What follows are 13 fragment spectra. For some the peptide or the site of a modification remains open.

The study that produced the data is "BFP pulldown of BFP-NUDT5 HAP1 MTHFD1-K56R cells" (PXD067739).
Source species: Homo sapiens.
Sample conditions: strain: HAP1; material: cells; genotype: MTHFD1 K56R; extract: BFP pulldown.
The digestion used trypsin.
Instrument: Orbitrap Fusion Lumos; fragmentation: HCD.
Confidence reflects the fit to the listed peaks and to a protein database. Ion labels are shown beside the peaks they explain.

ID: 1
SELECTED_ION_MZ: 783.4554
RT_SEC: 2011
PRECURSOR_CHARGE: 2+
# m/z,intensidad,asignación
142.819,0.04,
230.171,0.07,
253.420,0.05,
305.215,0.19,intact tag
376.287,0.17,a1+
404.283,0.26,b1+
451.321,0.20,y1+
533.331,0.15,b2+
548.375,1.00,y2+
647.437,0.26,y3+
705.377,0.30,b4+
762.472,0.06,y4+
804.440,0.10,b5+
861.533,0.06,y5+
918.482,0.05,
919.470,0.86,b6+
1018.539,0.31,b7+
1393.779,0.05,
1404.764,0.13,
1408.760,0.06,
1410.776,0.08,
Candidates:
1) (+304.21)-VEGDVDVPK(+304.21) - confident

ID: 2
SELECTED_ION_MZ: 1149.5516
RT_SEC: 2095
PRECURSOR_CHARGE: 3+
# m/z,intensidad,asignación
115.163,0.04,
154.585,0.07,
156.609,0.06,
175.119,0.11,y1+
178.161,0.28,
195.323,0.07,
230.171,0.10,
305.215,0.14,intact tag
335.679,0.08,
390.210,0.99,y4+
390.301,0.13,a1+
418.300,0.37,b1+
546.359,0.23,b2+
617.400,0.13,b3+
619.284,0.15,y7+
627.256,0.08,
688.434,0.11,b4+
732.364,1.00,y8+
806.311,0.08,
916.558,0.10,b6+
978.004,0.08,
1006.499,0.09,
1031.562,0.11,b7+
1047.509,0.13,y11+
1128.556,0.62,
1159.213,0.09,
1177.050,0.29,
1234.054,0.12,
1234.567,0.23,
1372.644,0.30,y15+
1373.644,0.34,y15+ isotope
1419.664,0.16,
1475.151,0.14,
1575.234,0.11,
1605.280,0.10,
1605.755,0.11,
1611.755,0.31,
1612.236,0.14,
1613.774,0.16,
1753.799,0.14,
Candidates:
1) (+304.21)-LQAALDDEEAGGRPAM(+15.99)EPGNGSLDLGGDSAGR - fairly confident

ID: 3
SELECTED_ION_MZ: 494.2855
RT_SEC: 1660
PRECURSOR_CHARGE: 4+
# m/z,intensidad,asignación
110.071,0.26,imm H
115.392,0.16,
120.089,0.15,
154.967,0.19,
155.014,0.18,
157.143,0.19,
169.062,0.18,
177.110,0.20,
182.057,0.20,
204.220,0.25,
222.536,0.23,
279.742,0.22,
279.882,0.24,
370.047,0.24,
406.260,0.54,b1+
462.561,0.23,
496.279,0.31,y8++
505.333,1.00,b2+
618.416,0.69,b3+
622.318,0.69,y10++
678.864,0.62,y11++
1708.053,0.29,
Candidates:
1) (+304.21)-TVIIHDRPDITHPR - fairly confident

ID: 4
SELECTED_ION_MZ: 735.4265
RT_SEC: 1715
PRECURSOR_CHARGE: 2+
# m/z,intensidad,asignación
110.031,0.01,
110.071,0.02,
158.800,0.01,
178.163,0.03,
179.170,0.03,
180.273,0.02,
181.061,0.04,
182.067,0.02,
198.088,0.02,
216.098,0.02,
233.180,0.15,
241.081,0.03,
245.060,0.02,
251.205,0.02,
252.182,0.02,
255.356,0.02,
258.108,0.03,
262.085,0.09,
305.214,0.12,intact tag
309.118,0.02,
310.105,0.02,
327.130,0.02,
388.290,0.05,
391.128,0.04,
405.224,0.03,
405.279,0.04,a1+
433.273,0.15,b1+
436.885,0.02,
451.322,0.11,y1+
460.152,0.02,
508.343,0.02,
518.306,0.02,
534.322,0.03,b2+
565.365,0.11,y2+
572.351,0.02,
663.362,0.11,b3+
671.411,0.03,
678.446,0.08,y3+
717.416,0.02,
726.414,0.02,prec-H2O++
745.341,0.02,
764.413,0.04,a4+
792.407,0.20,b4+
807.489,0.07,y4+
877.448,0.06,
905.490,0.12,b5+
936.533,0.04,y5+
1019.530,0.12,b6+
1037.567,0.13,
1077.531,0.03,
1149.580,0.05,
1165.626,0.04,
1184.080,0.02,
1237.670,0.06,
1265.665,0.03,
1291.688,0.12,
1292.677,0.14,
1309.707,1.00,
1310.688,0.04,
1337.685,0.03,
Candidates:
1) (+304.21)-QTEELNK(+304.21) - confident

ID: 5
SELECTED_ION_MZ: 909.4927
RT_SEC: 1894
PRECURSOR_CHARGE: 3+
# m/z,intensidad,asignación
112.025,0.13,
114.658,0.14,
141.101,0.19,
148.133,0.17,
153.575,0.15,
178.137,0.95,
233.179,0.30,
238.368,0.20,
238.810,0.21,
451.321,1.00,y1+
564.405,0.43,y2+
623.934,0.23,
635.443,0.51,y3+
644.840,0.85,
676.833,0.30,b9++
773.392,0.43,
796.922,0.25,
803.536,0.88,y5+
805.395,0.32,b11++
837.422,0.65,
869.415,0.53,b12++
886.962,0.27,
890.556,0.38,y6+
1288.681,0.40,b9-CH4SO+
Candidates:
1) (+304.21)-TRELQSM(+15.99)ADQEQVSPAAIK(+304.21) - fairly confident

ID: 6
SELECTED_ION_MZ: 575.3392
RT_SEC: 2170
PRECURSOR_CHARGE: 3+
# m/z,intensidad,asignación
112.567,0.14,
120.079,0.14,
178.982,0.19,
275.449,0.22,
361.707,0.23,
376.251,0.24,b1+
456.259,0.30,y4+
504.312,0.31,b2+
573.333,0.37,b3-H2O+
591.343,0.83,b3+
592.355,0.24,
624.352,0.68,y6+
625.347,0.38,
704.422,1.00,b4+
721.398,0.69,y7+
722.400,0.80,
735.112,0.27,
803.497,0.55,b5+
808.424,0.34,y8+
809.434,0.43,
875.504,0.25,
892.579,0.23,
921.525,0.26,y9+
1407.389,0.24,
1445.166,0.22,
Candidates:
1) (+304.21)-AQSLVISPPAPSPR - confident

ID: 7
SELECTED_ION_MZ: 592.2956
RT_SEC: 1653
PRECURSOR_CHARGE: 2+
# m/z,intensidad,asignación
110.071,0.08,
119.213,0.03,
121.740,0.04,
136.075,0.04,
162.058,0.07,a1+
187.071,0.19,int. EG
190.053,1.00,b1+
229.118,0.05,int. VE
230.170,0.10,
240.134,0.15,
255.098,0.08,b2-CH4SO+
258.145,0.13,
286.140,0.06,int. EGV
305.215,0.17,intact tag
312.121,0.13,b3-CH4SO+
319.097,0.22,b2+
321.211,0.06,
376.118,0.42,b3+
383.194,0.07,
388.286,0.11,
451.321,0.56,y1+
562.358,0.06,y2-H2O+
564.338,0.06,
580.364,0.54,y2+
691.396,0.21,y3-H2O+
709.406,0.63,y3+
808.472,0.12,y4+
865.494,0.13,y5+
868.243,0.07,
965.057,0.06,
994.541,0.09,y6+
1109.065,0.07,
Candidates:
1) (+42.01)-M(+15.99)EGVEEK(+304.21) - confident

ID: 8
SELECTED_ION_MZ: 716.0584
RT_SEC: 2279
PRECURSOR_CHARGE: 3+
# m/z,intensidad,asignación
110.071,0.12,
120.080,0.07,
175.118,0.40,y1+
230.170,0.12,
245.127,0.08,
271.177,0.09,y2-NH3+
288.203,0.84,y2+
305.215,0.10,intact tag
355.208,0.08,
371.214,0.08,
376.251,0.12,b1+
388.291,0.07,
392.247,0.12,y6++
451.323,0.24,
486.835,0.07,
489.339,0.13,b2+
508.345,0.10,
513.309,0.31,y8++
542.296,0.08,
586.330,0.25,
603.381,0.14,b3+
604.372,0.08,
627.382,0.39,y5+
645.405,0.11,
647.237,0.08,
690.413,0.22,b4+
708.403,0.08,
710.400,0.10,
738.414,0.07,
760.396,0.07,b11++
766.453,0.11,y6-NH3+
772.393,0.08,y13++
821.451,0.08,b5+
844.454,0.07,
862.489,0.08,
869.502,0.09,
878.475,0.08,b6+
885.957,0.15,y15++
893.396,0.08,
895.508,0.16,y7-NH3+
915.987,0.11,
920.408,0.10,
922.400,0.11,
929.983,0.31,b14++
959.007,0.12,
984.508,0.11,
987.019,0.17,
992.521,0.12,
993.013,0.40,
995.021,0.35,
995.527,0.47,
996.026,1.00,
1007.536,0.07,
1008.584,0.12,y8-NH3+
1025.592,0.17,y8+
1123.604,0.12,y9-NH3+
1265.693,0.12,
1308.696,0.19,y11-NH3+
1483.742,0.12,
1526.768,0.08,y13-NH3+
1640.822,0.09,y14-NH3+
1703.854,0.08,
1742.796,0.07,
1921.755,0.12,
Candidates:
1) (+304.21)-ALNSMGQDLERPLELR - confident

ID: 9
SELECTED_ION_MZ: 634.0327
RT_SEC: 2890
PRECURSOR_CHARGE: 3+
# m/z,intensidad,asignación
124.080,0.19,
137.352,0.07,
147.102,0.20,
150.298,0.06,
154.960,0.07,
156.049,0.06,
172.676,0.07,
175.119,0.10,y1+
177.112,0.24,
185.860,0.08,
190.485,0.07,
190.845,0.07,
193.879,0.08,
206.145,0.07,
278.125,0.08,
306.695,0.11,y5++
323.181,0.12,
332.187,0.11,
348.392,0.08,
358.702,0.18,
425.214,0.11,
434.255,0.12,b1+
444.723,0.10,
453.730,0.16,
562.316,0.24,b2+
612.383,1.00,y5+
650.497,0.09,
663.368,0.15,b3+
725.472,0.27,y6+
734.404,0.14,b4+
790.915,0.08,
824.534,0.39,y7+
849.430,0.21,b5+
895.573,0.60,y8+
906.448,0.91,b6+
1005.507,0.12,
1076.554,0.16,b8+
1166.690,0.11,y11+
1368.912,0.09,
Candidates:
1) (+304.21)-EQTADGVAVIPVLQR - confident

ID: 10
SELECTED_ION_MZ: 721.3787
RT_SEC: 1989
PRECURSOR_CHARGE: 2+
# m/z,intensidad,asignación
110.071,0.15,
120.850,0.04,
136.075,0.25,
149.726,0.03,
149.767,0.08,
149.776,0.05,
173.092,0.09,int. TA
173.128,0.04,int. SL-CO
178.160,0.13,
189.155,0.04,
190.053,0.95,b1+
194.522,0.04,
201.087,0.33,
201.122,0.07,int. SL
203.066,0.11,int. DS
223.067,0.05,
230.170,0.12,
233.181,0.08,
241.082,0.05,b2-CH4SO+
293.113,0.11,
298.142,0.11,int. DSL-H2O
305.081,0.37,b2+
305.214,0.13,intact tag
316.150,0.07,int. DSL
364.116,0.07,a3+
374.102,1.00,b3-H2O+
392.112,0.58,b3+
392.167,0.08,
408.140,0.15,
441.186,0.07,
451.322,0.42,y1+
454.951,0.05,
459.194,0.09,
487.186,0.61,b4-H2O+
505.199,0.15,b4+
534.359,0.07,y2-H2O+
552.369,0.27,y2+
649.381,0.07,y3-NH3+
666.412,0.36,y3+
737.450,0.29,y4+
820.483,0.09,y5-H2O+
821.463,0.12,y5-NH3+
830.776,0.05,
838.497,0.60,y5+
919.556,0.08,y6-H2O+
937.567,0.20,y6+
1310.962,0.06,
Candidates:
1) (+42.01)-M(+15.99)DSLVTANTK(+304.21) - confident

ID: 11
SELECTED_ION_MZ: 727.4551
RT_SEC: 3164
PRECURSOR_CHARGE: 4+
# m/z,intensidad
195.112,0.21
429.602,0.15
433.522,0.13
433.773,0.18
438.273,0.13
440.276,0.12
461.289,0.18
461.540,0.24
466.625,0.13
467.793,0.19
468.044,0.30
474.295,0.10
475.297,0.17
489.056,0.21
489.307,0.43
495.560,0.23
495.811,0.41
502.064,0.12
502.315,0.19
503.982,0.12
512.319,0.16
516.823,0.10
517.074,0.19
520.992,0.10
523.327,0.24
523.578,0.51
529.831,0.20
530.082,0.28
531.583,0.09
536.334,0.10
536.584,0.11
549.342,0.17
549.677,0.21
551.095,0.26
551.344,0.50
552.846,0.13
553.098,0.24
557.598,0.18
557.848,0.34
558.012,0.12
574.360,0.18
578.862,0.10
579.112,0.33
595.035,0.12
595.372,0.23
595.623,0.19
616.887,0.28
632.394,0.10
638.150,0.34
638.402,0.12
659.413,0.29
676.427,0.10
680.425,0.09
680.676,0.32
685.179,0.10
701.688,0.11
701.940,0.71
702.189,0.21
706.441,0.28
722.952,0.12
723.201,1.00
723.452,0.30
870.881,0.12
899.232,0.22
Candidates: unassigned

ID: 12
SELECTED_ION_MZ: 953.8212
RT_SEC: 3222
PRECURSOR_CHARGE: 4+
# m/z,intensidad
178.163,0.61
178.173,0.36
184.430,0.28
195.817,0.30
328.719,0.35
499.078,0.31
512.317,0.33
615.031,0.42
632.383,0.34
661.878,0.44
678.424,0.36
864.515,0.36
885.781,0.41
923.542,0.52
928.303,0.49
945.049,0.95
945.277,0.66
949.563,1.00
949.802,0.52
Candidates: not identified

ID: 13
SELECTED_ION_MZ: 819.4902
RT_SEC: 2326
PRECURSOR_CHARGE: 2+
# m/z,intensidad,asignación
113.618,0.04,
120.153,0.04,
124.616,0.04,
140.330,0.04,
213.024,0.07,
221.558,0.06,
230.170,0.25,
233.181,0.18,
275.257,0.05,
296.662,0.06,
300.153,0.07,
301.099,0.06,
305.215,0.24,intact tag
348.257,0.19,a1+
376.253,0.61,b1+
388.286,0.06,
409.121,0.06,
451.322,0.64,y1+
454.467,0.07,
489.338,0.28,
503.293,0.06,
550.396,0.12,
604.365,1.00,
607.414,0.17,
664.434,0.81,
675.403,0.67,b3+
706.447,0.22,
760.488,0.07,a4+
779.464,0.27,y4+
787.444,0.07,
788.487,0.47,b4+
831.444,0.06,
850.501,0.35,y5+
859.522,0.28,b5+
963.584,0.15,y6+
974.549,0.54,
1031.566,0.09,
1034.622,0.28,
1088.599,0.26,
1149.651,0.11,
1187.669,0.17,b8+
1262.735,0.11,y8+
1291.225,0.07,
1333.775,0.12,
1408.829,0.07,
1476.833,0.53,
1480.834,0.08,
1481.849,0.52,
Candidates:
1) (+304.21)-AEK(+42.01)LAAQEK(+304.21) - fairly confident